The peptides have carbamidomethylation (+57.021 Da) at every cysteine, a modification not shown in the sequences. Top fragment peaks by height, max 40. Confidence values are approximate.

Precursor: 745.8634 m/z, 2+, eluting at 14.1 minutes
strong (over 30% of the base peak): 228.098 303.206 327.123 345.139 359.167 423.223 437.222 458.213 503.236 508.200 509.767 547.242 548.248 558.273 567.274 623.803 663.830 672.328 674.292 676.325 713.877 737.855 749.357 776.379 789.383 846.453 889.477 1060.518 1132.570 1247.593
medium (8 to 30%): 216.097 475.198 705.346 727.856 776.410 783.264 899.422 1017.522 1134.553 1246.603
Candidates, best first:
1) FPNDQLTKDQER	99%
Elemental formula: C63H99N19O23
Mass error: -2.6 ppm
Explained intensity: 31%
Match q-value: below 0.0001
Measured neutral mass: 1489.712 Da
Residues the ladder does not order: T7-K8, D9-R12
Matched peaks: 547.24 -> y4, 776.38 -> y6, 889.48 -> y7, 1017.52 -> y8, 1132.57 -> y9, 1246.60 -> y10, 623.80 -> y10²⁺, 672.33 -> y11²⁺, 359.17 -> b3, 558.27 -> y9-NH3²⁺, 663.83 -> y11-NH3²⁺

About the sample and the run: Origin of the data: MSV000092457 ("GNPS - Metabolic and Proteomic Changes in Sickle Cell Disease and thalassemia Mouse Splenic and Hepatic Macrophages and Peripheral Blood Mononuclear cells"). Derived from Mus musculus. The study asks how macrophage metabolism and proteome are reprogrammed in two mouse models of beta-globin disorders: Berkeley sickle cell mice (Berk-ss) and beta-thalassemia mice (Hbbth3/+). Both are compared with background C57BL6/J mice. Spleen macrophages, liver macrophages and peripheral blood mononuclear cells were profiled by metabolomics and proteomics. The sample: material: spleen macrophages; health: beta-thalassemia; genotype: Hbbth3/+ (heterozygous beta1/beta2 globin deletion). The digesting enzyme was trypsin. MS instrument: timsTOF Pro 2.